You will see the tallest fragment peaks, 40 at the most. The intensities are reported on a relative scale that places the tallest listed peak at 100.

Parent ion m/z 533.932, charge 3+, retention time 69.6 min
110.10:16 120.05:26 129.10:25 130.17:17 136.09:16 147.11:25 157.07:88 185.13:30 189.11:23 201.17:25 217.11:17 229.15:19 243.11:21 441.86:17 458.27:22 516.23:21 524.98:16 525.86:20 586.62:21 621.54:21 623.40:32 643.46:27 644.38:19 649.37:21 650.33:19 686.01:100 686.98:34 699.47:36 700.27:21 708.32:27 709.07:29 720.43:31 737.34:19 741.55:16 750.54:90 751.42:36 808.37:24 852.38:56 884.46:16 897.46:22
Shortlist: {"AIENC[Carbamidomethyl]EYAFNLKK": "99%"}
PTMs: carbamidomethylation on C5 | Elemental formula: C71H110N18O22S | Explained intensity: 27% | Cleavages seen: 5 of 12 | Protein: Mothers against decapentaplegic homolog 2 (Smad2, Q62432) | Organism: Mus musculus | Neutral mass: 1598.774 Da | Residues the ladder does not order: A1-I2, E3-N4, C5-Y7, F9-K12
Peak assignments: 120.05 [immonium F] | 129.10 [y1-H2O] | 136.09 [immonium Y] | 147.11 [y1] | 157.07 [a2] | 185.13 [b2] | 586.62 [y9²⁺] | 649.37 [y5] | 708.32 [y11²⁺] | 720.43 [y6]

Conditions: The sample derives from Mus musculus. The sample: material: foetal testis; time: embryonic day 16.5; genotype: Spocd1 HA-tagged (Spocd1HA/+); treatment: benzonase; extract: anti-HA immunoprecipitation. Digestion was done with trypsin. Fragmentation by HCD; spectra measured on Orbitrap Fusion Lumos. MS2 resolution: low (0.5 m/z tolerance).